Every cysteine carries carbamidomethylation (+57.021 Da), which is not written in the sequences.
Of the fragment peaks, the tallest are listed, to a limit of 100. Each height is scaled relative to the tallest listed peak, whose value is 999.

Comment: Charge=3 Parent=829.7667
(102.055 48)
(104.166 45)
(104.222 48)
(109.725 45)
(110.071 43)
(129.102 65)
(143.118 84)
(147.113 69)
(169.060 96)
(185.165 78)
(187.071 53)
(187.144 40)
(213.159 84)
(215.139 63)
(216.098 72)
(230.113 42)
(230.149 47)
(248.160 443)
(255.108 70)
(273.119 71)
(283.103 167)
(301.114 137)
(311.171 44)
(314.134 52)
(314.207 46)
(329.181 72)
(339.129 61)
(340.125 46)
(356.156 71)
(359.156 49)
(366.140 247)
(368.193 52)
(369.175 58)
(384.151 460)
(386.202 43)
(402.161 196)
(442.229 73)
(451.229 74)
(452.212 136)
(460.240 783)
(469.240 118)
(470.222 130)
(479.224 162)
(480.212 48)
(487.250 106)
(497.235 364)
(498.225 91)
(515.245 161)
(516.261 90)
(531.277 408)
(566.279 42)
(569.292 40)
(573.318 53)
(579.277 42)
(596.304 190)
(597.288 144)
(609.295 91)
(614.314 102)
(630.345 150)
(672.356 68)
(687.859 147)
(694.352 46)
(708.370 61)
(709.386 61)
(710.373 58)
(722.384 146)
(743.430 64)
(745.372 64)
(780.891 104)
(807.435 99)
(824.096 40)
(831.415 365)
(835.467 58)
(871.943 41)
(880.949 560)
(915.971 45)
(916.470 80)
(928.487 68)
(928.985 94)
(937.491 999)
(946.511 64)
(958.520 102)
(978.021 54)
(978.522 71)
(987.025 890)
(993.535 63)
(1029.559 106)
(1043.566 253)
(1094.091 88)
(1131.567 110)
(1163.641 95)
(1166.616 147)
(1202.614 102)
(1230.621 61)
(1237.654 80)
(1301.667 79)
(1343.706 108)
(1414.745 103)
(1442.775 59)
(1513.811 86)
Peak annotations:
| m/z | ion |
|---|---|
| 147.113 | y1 +K |
| 248.160 | y2 +T |
| 460.240 | y4 +PD |
| 531.277 | y5 +A |
| 630.345 | y6 +V |
| 743.430 | y7 +I |
| 958.520 | y9 +SQ |
| 1029.559 | y10 +A |
| 1166.616 | y11 +H |
| 1237.654 | y12 +A |
| 687.859 | y13++ +H |
| 745.372 | y14++ +D |
| 780.891 | y15++ +A |
| 831.415 | y16++ +T |
| 880.949 | y17++ +V |
| 937.491 | y18++ +I |
| 987.025 | y19++ +V |
| 1043.566 | y20++ +L |
| 1094.091 | y21++ +T |
| 187.071 | b2 +EG |
| 301.114 | b3 +N |
| 402.161 | b4 +T |
| 515.245 | b5 +L |
| 614.314 | b6 +V |
| 129.102 | y1-H2O |
| 230.149 | y2-H2O |
| 442.229 | y4-H2O |
| 871.943 | y17-H2O++ |
| 928.487 | y18-H2O++ |
| 928.985 | y18-NH3++ |
| 978.021 | y19-H2O++ |
| 169.060 | b2-H2O |
| 283.103 | b3-H2O |
| 384.151 | b4-H2O |
| 497.235 | b5-H2O |
| 596.304 | b6-H2O |
| 597.288 | b6-NH3 |
| 709.386 | b7-H2O |
| 710.373 | b7-NH3 |
| 102.055 | a1 |
| 273.119 | a3 |
| 487.250 | a5 |
| 824.096 | precursor-NH3+++ |
| 185.165 | LV-CO internal |
| 187.144 | TL-CO internal |
| 213.159 | LV internal |
| 215.139 | TL internal |
| 216.098 | NT internal |
| 311.171 | NTL-H2O internal |
| 314.134 | PDT internal |
| 314.207 | TLV internal |
| 329.181 | NTL internal |
| 386.202 | GNTL internal |
| 110.071 | imm H |
| 978.522 | y19-H2O++ isotope |
Candidates:
1. EGNTLVIVTADHAHASQIVAPDTK (secure, 99%)
Modifications: none
Mass error: +0.7 ppm
Intensity explained: 73%
Measured neutral mass: 2486.278 Da

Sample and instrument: Cleavage enzyme: trypsin. These are HCD spectra acquired on Orbitrap Exploris 480.